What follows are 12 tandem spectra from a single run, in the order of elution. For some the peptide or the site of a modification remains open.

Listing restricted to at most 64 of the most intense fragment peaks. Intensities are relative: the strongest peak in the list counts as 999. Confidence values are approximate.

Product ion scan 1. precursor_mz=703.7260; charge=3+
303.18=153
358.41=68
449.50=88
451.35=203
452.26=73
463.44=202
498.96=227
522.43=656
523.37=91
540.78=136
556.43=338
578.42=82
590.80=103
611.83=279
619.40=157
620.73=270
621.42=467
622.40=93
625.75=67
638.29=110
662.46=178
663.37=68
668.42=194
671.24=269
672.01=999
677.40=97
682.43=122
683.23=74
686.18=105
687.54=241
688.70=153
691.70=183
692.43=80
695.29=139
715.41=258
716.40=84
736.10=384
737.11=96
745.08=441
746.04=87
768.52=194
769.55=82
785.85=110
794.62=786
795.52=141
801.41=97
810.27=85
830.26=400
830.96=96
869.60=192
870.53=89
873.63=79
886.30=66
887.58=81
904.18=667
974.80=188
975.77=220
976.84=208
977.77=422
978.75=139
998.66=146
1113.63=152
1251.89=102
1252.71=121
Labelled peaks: 451.35 [y1] | 522.43 [y2] | 621.42 [y3] | 768.52 [y4] | 869.60 [y5] | 998.66 [y6] | 1113.63 [y7] | 578.42 [b2] | 715.41 [b3] | 358.41 [b3(2+)] | 463.44 [b5(2+)] | 498.96 [b6(2+)] | 556.43 [b7(2+)] | 620.73 [b8(2+)] | 671.24 [b9(2+)] | 745.08 [b10(2+)] | 794.62 [b11(2+)] | 830.26 [b12(2+)] | 611.83 [b8-18(2+)] | 662.46 [b9-18(2+)] | 736.10 [b10-18(2+)] | 452.26 [y1 13C] | 523.37 [y2 13C] | 622.40 [y3 13C] | 716.40 [b3 13C] | 769.55 [y4 13C] | 870.53 [y5 13C]
Putative peptide: [TMTpro]-C[Carbamidomethyl]LHPLAN[Deamidated]ETFVAK[TMTpro]
Match confidence: 99%
Elemental formula: C83[13C]14H155N19[15N]4O26S
Precursor error: -1.1 ppm
Intensity explained: 52%
Protein's organism: Homo sapiens
Neutral mass: 2108.156 Da

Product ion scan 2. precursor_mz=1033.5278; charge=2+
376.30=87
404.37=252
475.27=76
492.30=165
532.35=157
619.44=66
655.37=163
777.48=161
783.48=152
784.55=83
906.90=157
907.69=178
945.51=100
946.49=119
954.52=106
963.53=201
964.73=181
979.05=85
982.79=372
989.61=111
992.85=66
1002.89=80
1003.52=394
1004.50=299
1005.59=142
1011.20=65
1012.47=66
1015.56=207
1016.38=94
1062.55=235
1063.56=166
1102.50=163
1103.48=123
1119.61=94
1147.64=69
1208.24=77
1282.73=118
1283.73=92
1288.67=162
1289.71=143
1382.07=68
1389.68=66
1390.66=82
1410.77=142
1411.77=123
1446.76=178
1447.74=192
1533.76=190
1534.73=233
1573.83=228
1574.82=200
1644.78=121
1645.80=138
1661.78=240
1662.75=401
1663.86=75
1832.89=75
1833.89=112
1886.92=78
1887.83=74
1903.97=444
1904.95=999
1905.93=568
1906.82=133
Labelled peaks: 492.30 [y4] | 655.37 [y5] | 783.48 [y6] | 1003.52 [y8] | 1102.50 [y9] | 1288.67 [y10] | 1389.68 [y11] | 1446.76 [y12] | 1533.76 [y13] | 1661.78 [y14] | 404.37 [b1] | 532.35 [b2] | 619.44 [b3] | 777.48 [b5] | 963.53 [b6] | 1062.55 [b7] | 1119.61 [b8] | 1282.73 [b9] | 1410.77 [b10] | 1573.83 [b11] | 475.27 [y4-17] | 1644.78 [y14-17] | 945.51 [b6-18] | 376.30 [a1] | 946.49 [y7 or b6-17] | 784.55 [y6 13C] | 1004.50 [y8 13C] | 1063.56 [b7 13C] | 1103.48 [y9 13C] | 1283.73 [b9 13C] | 1289.71 [y10 13C] | 1411.77 [b10 13C] | 1447.74 [y12 13C] | 1574.82 [b11 13C] | 1645.80 [y14-17 13C]
Putative peptide: [TMTpro]-VQSGTWVGYQYPGYR as its M+1 isotope
Match confidence: 99%
Elemental formula: C90[13C]7H138N22[15N]2O26
Intensity explained: 51%
Protein's organism: Homo sapiens
Neutral mass: 2065.041 Da (M+1 peak)

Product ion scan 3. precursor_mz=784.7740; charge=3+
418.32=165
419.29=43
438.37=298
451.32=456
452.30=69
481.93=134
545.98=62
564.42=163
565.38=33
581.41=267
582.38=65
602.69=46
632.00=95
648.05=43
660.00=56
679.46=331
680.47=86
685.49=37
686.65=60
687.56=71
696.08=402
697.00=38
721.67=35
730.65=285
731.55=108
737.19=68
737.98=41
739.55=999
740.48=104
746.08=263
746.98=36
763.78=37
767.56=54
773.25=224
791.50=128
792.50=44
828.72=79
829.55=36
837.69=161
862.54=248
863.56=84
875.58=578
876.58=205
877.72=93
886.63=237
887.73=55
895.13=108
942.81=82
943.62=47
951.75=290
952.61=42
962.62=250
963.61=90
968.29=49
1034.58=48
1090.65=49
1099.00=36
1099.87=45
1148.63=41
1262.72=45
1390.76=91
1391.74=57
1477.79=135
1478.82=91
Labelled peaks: 451.32 [y1] | 564.42 [y2] | 679.46 [y3] | 875.58 [y5] | 438.37 [y5(2+)] | 962.62 [y6] | 481.93 [y6(2+)] | 1090.65 [y7] | 545.98 [y7(2+)] | 660.00 [y9(2+)] | 746.08 [y11(2+)] | 886.63 [y14(2+)] | 968.29 [y15(2+)] | 418.32 [b1] | 581.41 [b2] | 791.50 [b4] | 862.54 [b5] | 1034.58 [b7] | 1148.63 [b8] | 1262.72 [b9] | 632.00 [b9(2+)] | 1390.76 [b10] | 696.08 [b10(2+)] | 1477.79 [b11] | 739.55 [b11(2+)] | 837.69 [b13(2+)] | 895.13 [b14(2+)] | 951.75 [b15(2+)] | 730.65 [b11-18(2+)] | 942.81 [b15-18(2+)] | 419.29 [b1 13C] | 452.30 [y1 13C] | 565.38 [y2 13C] | 582.38 [b2 13C] | 680.47 [y3 13C] | 792.50 [b4 13C] | 863.56 [b5 13C] | 876.58 [y5 13C] | 963.61 [y6 13C] | 1391.74 [b10 13C] | 1478.82 [b11 13C]
Putative peptide: [TMTpro]-LYPIAN[Deamidated]GNNQSPVDIK[TMTpro]
Match confidence: 90%
Elemental formula: C93[13C]14H172N22[15N]4O32
Precursor error: +0.8 ppm
Intensity explained: 84%
Protein's organism: Homo sapiens
Neutral mass: 2351.300 Da

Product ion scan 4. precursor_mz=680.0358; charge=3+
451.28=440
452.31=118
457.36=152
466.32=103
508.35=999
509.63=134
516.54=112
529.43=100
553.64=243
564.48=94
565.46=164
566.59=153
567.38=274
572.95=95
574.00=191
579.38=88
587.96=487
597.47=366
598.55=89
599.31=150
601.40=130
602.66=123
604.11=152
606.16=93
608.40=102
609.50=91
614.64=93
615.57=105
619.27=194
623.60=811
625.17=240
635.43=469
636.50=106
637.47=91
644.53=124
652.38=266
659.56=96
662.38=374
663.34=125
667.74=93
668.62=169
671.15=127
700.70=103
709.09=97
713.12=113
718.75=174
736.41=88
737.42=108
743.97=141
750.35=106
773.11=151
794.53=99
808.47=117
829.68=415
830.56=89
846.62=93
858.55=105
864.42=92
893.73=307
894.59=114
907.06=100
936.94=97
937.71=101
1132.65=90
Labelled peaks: 736.41 [y6] | 864.42 [y7] | 587.96 [b9(2+)] | 709.09 [b11(2+)] | 773.11 [b12(2+)] | 829.68 [b13(2+)] | 893.73 [b14(2+)] | 936.94 [b15(2+)] | 529.43 [b2-17 or b8-18(2+)]
Putative peptide: [TMTpro]-QLANSLSGVQNQLQSF
Match confidence: 60%
Alternative assignments: other (40%)
Neutral mass: 2037.086 Da

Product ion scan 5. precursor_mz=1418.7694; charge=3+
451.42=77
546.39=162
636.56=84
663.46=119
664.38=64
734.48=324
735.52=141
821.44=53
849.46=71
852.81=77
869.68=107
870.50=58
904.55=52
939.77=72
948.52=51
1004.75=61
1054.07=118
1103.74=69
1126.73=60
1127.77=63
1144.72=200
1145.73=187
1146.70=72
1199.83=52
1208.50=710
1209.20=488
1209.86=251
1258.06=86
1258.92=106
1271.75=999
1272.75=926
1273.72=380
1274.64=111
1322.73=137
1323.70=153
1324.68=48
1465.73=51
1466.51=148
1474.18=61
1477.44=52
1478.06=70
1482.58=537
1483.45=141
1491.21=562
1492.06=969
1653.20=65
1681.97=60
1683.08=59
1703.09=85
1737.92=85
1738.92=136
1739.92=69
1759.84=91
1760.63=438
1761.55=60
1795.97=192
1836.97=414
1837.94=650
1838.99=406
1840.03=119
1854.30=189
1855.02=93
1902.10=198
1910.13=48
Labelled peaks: 451.42 [y1] | 663.46 [y3] | 734.48 [y4] | 849.46 [y5] | 948.52 [y6] | 1271.75 [y9] | 636.56 [y9(2+)] | 852.81 [y10(2+)] | 939.77 [y12(2+)] | 1054.07 [y14(2+)] | 1208.50 [y17(2+)] | 1258.06 [y18(2+)] | 1465.73 [y22(2+)] | 1854.30 [y29(2+)] | 546.39 [b2] | 904.55 [b5] | 1322.73 [b9] | 1738.92 [b13] | 1837.94 [b14] | 1491.21 [b22(2+)] | 1653.20 [b25(2+)] | 1759.84 [b27(2+)] | 1482.58 [b22-18(2+)] | 664.38 [y3 13C] | 735.52 [y4 13C] | 1272.75 [y9 13C] | 1739.92 [b13 13C] | 1838.99 [b14 13C]
Putative peptide: [TMTpro]-LQPFNSSEDSTN[Deamidated]LVPLVVESSK[TMTpro]PPEVDAPDK[TMTpro] as its M+2 isotope
Match confidence: 50%
Alternative assignments: [TMTpro]-LQPFNSSEDSTNLVPLVVESSK[TMTpro]PPEVDAPDK[TMTpro] as its M+3 isotope (40%)
Either deamidation, or the instrument picked a heavier isotope.
Protein's organism: Homo sapiens
Neutral mass: 4253.286 Da (M+2 peak)

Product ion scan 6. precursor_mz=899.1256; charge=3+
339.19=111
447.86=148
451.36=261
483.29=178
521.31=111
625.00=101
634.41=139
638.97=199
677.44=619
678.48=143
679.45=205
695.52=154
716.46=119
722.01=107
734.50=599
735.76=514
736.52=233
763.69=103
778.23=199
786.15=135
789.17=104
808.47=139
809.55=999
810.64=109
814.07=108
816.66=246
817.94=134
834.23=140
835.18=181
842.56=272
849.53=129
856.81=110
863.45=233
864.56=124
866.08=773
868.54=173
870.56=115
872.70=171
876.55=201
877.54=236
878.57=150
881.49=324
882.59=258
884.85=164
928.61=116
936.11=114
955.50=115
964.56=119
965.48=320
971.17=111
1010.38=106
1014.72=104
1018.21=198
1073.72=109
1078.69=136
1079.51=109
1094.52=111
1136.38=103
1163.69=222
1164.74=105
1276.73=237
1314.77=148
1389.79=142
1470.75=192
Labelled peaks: 451.36 [y1] | 677.44 [y3] | 339.19 [y3(2+)] | 734.50 [y4] | 447.86 [y5(2+)] | 965.48 [y6] | 483.29 [y6(2+)] | 1078.69 [y7] | 842.56 [y12(2+)] | 1018.21 [y15(2+)] | 808.47 [b4] | 955.50 [b5] | 679.45 [b9(2+)] | 1470.75 [b10] | 735.76 [b10(2+)] | 809.55 [b11(2+)] | 866.08 [b12(2+)] | 716.46 [y4-18] | 678.48 [y3 13C] | 1079.51 [y7 13C]
Putative peptide: [TMTpro]-LQDFFGDDDIFIAC[Carbamidomethyl]GPEK[TMTpro]
Match confidence: 99%
Elemental formula: C110[13C]14H185N23[15N]4O37S
Precursor error: +2.0 ppm
Intensity explained: 48%
Protein's organism: Homo sapiens
Neutral mass: 2694.355 Da

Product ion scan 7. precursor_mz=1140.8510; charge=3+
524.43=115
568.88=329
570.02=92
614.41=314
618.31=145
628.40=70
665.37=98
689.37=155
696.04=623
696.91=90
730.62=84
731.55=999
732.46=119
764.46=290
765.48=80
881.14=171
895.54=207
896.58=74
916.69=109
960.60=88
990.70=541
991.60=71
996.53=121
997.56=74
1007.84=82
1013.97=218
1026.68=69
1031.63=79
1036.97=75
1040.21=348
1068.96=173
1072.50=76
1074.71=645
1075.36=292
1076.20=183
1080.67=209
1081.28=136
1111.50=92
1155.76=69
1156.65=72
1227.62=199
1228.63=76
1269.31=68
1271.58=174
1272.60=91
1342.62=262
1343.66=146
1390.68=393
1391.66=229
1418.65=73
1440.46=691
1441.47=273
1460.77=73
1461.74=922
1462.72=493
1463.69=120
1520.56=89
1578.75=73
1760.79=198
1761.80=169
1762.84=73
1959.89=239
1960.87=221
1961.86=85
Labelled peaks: 1111.50 [y10] | 1271.58 [y11] | 1342.62 [y12] | 1959.89 [y18] | 665.37 [b3] | 764.46 [b4] | 895.54 [b5] | 996.53 [b6] | 1156.65 [b7] | 1227.62 [b8] | 614.41 [b8(2+)] | 1390.68 [b9] | 696.04 [b9(2+)] | 1461.74 [b10] | 731.55 [b10(2+)] | 990.70 [b15(2+)] | 1040.21 [b16(2+)] | 1075.36 [b17(2+)] | 1155.76 [b18(2+)] | 1269.31 [b21(2+)] | 1440.46 [b24(2+)] | 1520.56 [b25(2+)] | 765.48 [b4 13C] | 896.58 [b5 13C] | 1228.63 [b8 13C] | 1272.60 [y11 13C] | 1343.66 [y12 13C] | 1391.66 [b9 13C] | 1462.72 [b10 13C] | 1960.87 [y18 13C]
Putative peptide: [TMTpro]-SSWVMTC[Carbamidomethyl]AYAPSGNYVAC[Carbamidomethyl]GGLDNIC[Carbamidomethyl]SIY
Match confidence: 90%
Elemental formula: C142[13C]7H223N35[15N]2O47S4
Precursor error: +1.6 ppm
Intensity explained: 64%
Neutral mass: 3419.531 Da

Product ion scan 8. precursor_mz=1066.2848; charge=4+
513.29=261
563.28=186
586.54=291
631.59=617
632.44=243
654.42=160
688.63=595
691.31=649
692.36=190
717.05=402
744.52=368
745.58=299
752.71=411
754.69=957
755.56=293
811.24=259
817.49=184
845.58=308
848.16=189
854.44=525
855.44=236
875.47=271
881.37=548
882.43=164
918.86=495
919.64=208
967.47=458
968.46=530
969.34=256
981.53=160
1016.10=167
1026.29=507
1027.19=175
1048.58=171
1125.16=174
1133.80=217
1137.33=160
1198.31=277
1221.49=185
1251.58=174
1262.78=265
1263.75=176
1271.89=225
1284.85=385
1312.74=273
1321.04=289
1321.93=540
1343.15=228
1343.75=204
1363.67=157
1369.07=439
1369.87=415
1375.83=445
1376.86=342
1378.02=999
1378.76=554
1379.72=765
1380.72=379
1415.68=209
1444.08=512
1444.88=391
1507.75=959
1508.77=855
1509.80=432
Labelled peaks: 563.28 [y4] | 691.31 [y6] | 854.44 [y7] | 967.47 [y8] | 1507.75 [y13] | 1379.72 [y23(2+)] | 1444.08 [y25(2+)] | 744.52 [b4] | 845.58 [b5] | 1262.78 [b9] | 1375.83 [b10] | 1133.80 [b18(2+)] | 1271.89 [b20(2+)] | 1321.04 [b21(2+)] | 1378.02 [b22(2+)] | 1048.58 [y9-18] | 1198.31 [b19-18(2+)] | 692.36 [y6 13C] | 855.44 [y7 13C] | 1263.75 [b9 13C] | 1376.86 [b10 13C] | 1508.77 [y13 13C]
Putative peptide: [TMTpro]-NVILTSGC[Carbamidomethyl]IIGAC[Carbamidomethyl]C[Carbamidomethyl]NLNTFEVIPENTVIYGADC[Carbamidomethyl]LR as its M+1 isotope
Match confidence: 85%
Alternative assignments: other (15%)
Elemental formula: C177[13C]7H299N47[15N]2O58S4
Intensity explained: 40%
Protein's organism: Homo sapiens
Neutral mass: 4261.110 Da (M+1 peak)

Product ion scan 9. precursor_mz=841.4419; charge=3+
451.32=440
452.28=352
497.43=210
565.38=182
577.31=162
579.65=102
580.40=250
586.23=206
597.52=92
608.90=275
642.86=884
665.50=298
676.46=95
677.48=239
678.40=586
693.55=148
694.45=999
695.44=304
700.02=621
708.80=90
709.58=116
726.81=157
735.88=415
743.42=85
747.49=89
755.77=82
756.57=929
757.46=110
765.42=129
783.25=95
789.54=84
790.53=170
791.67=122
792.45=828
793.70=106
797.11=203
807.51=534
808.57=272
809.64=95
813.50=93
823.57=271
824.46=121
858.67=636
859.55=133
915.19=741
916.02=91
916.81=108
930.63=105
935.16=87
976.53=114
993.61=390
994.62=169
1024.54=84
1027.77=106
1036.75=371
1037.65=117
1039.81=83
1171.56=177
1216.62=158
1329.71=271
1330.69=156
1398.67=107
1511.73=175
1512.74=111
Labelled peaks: 451.32 [y1] | 580.40 [y2] | 694.45 [y3] | 807.51 [y4] | 993.61 [y5] | 497.43 [y5(2+)] | 597.52 [y7(2+)] | 565.38 [b2] | 693.55 [b3] | 1216.62 [b7] | 608.90 [b7(2+)] | 1329.71 [b8] | 708.80 [b9(2+)] | 765.42 [b10(2+)] | 858.67 [b11(2+)] | 915.19 [b12(2+)] | 1036.75 [b14(2+)] | 789.54 [y4-18] | 976.53 [y5-17] | 1398.67 [b9-18] | 700.02 [b9-18(2+)] | 1511.73 [b10-18] | 756.57 [b10-18(2+)] | 665.50 [a3 or b8(2+)] | 676.46 [b3-17 or y3-18] | 790.53 [y4-17 or b4-18] | 695.44 [y3 13C] | 994.62 [y5 13C] | 1330.69 [b8 13C] | 1512.74 [b10-18 13C]
Putative peptide: [TMTpro]-FLQDC[Trioxidation]QELSLWINEK[TMTpro]
Match confidence: 85%
Alternative assignments: other (15%)
Elemental formula: C100[13C]14H178N22[15N]4O35S
Precursor error: +0.8 ppm
Intensity explained: 57%
Protein's organism: Homo sapiens
Neutral mass: 2521.304 Da

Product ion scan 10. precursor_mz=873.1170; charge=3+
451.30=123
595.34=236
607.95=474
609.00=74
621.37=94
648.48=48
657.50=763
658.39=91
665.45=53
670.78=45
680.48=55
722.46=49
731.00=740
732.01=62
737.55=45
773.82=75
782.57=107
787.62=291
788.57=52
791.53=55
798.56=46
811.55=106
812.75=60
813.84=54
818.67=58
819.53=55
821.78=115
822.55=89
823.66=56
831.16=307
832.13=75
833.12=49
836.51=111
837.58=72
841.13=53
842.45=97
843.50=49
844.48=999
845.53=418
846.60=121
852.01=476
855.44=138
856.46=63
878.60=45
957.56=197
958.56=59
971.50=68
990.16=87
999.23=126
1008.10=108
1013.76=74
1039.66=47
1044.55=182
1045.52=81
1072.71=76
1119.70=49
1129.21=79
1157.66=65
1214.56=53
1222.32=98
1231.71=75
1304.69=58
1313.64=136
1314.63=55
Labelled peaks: 844.48 [y7] | 957.56 [y8] | 1044.55 [y9] | 1157.66 [y10] | 1304.69 [y11] | 842.45 [b5] | 971.50 [b6] | 1214.56 [b8] | 607.95 [b8(2+)] | 1313.64 [b9] | 657.50 [b9(2+)] | 731.00 [b10(2+)] | 787.62 [b11(2+)] | 831.16 [b12(2+)] | 1072.71 [b16(2+)] | 1222.32 [b19(2+)] | 843.50 [b5 13C] | 845.53 [y7 13C] | 958.56 [y8 13C] | 1045.52 [y9 13C] | 1314.63 [b9 13C]
Putative peptide: [TMTpro]-GM[Oxidation]YGIENEVFLSLPC[Carbamidomethyl]ILN[Deamidated]AR
Match confidence: 80%
Alternative assignments: other (20%)
Neutral mass: 2616.329 Da

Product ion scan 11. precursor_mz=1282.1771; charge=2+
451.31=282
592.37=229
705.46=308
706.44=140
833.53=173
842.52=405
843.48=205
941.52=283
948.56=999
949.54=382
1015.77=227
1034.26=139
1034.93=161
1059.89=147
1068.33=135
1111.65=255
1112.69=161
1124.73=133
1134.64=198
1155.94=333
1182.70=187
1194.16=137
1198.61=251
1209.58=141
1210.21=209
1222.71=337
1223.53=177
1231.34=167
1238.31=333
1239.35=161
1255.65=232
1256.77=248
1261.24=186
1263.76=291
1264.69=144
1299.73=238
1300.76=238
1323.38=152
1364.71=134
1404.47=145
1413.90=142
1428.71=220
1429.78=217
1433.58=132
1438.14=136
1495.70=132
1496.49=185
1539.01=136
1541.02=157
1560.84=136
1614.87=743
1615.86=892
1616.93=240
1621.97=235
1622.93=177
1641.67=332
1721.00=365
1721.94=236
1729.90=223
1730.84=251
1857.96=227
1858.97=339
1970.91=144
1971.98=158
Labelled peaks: 842.52 [y6] | 941.52 [y7] | 1111.65 [y9] | 1198.61 [y10] | 1299.73 [y11] | 1428.71 [y12] | 1614.87 [y13] | 1729.90 [y14] | 1857.96 [y15] | 1970.91 [y16] | 592.37 [b3] | 705.46 [b4] | 833.53 [b5] | 948.56 [b6] | 1134.64 [b7] | 1263.76 [b8] | 1364.71 [b9] | 1621.97 [b12] | 1721.00 [b13] | 451.31 [y3 or a2] | 706.44 [b4 13C] | 843.48 [y6 13C] | 949.54 [b6 13C] | 1112.69 [y9 13C] | 1264.69 [b8 13C] | 1300.76 [y11 13C] | 1429.78 [y12 13C] | 1615.86 [y13 13C] | 1622.93 [b12 13C] | 1721.94 [b13 13C] | 1730.84 [y14 13C] | 1971.98 [y16 13C]
Putative peptide: [TMTpro]-SSLIQDWETSGLVYLDYIR as its M+1 isotope
Match confidence: 99%
Elemental formula: C111[13C]7H181N25[15N]2O36
Intensity explained: 60%
Protein's organism: Homo sapiens
Neutral mass: 2562.340 Da (M+1 peak)

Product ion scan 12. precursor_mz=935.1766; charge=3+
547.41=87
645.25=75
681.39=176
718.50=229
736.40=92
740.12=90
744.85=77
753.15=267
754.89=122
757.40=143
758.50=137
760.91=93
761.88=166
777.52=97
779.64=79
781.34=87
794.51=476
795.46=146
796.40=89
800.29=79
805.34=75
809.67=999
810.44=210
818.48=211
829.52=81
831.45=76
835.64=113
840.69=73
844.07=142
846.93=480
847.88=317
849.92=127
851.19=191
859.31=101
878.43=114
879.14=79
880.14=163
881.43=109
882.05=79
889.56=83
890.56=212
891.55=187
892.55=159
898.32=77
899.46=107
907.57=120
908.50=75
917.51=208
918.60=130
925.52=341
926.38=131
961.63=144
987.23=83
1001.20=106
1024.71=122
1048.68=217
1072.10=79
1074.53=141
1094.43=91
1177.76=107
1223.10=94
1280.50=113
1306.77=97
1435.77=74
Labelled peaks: 757.40 [y7] | 925.52 [y9] | 1024.71 [y10] | 878.43 [b5] | 1048.68 [b7] | 1177.76 [b8] | 1306.77 [b9] | 1435.77 [b10] | 818.48 [b12(2+)] | 846.93 [b13(2+)] | 890.56 [b14(2+)] | 1280.50 [b22(2+)] | 917.51 [b6-18] | 809.67 [b12-18(2+)] | 907.57 [y9-18 or a6] | 918.60 [b6-18 13C] | 926.38 [y9 13C]
Putative peptide: [TMTpro]-FVDVLGLEEESLGSVPAPAC[Carbamidomethyl]ALLL
Match confidence: 90%
Elemental formula: C121[13C]7H208N26[15N]2O39S
Precursor error: +1.1 ppm
Intensity explained: 39%
Protein's organism: Homo sapiens
Neutral mass: 2802.508 Da

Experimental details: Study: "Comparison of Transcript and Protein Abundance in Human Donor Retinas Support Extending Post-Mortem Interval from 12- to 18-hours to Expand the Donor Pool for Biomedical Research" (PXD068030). Source organism: Homo sapiens. The study tested whether extending the post-mortem interval from 12 to 18 hours changes transcript and protein abundance in human donor retinas. Paired eyes from 7 donors were used: the right eye retina was preserved at 12 hours and the left eye at 18 hours. Proteins were measured by TMTpro 16-plex quantitative proteomics, with all samples in one multiplex split into high-pH fractions. Recorded for this sample: material: retina (macular punch inferior to fovea); mixed in multiplex: post-mortem interval 12 h and 18 h, 7 donors; fraction: high pH fraction 29% acetonitrile. Digestion was done with trypsin. Peptides were fragmented with CID and the spectra were recorded on Orbitrap Eclipse. Fragment masses are of low resolution, good to about 0.5 m/z.